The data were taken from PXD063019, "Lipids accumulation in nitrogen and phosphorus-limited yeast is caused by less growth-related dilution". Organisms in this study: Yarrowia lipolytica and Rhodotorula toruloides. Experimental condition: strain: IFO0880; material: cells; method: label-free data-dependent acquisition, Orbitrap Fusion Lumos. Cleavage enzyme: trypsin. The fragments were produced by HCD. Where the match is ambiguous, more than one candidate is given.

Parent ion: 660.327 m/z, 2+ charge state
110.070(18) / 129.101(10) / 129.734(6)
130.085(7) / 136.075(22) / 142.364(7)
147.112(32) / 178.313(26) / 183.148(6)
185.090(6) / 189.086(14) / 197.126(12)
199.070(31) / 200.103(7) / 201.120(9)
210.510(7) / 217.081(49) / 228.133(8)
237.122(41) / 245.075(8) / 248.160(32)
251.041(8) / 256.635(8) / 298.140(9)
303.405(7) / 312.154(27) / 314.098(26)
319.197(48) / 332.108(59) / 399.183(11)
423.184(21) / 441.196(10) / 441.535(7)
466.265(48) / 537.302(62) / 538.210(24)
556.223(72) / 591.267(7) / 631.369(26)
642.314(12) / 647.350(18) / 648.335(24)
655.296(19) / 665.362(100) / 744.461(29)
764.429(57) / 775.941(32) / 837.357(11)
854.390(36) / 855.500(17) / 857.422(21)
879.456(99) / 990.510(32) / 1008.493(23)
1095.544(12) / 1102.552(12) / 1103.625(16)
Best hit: [Gln->pyro-Glu]-QLSEDVQAFATK (near certain)
Molecular formula: C58H90N14O21 | Monoisotopic mass: 1318.6405 Da | Intensity explained: 70% | Bonds covered: 9 of 11
Interpreted peaks:
129.101  y1-H2O
130.085  y1-NH3
147.112  y1
189.086  int(SE-CO)
197.126  a2
199.070  int(SE-H2O)
200.103  int(QA)
217.081  int(SE)
228.133  int(VQ)
245.075  int(ED)
248.160  y2
312.154  b3
314.098  int(SED-H2O)
319.197  y3
332.108  int(SED)
423.184  b4-H2O
441.196  b4
466.265  y4
537.302  y5
538.210  b5-H2O
556.223  b5
647.350  y6-H2O
648.335  y6-NH3
655.296  b6
665.362  y6
764.429  y7
837.357  b8-NH3
854.390  b8
879.456  y8
1008.493  y9